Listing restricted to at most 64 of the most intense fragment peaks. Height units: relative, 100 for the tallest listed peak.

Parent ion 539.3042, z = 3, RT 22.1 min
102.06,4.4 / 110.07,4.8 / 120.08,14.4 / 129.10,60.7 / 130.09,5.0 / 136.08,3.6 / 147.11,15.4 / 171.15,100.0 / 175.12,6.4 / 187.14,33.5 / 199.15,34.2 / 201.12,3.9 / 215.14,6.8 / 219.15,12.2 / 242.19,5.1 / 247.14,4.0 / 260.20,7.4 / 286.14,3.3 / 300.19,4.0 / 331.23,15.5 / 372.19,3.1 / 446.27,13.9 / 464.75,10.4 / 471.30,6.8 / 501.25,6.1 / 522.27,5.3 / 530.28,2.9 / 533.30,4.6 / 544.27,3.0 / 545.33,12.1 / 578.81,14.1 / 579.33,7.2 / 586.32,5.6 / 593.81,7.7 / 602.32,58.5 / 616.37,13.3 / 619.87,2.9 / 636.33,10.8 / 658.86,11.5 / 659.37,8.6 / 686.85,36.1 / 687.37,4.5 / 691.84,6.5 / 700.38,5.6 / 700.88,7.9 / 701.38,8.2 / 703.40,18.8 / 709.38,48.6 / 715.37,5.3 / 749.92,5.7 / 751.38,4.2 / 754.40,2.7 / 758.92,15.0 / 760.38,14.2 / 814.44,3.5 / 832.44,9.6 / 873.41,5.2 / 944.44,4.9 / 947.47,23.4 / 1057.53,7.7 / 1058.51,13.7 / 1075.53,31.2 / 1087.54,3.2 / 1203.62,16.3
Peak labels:
102.06,imm. E
129.10,y1-H2O
130.09,y1-NH3
147.11,y1
171.15,a2
187.14,TI-CO internal
199.15,b2
201.12,VT internal
215.14,TI internal
242.19,y2-H2O
260.20,y2
286.14,AVD internal
300.19,b3
331.23,y3
372.19,KQD internal
446.27,y4
471.30,TIKQ internal
533.30,parent-H2O³⁺
545.33,y5
593.81,y11-NH3²⁺
602.32,y11²⁺
616.37,y6
658.86,y12²⁺
700.38,y13-H2O²⁺
700.88,y13-H2O²⁺ isotope
701.38,y13-H2O²⁺ 2nd isotope
703.40,y7
709.38,y13²⁺
749.92,y14-H2O²⁺
758.92,y14²⁺
832.44,y8
947.47,y9
1057.53,y10-H2O
1058.51,y10-NH3
1075.53,y10
1203.62,y11
Peptide matches:
- VVTIKQDESAVDALK	confident
Mods: none
Molecular formula: C70H122N18O25
Calculated monoisotopic mass: 1614.8829 Da
Bond coverage: 14 of 14
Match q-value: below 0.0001
Protein match: Conserved hypothetical archaeal protein with 2 CBS domains (MMP0407, Q6M064)
Location: 82-96
Species: Methanococcus maripaludis
Precursor neutral mass: 1614.891 Da

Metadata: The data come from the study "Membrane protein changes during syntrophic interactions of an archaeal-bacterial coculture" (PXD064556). The study covers Nitratidesulfovibrio vulgaris str. Hildenborough and Methanococcus maripaludis S2. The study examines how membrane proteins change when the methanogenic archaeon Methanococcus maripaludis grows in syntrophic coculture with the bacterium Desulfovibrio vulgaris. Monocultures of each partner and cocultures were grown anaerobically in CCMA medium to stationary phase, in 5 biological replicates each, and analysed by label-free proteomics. Conditions of this sample: material: whole cells; medium: CCMA medium, anaerobic, 37 °C; time: stationary phase. Enzyme: trypsin. Spectra were acquired by HCD fragmentation; the instrument was Orbitrap Exploris 480.